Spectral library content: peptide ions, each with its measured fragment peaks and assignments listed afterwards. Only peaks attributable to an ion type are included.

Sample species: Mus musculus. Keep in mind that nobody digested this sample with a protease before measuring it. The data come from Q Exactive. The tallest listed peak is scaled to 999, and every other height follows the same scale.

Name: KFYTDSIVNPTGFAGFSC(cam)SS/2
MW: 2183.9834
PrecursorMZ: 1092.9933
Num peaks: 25
120.081 520 imm. F
133.043 123 imm. C(cam)
136.075 157 imm. Y
201.123 159 SI internal
220.075 102 SC(cam)-CO internal
248.069 436 SC(cam) internal
335.102 161 y3-H2O+
353.111 322 y3+
440.145 193 y4+
644.231 139 y6+
655.308 180 b5+
715.268 177 y7+
827.424 148 a7+
837.411 130 b7-H2O+
855.421 415 b7+
919.357 118 y9+
936.471 113 b8-H2O+
954.492 847 b8+
1051.511 187 b9-NH3+
1068.534 955 b9+
1117.455 999 y11+
1231.506 381 y12+
1266.614 244 b11+
1541.754 206 b14+
1598.770 99 b15+
ID confidence: 90%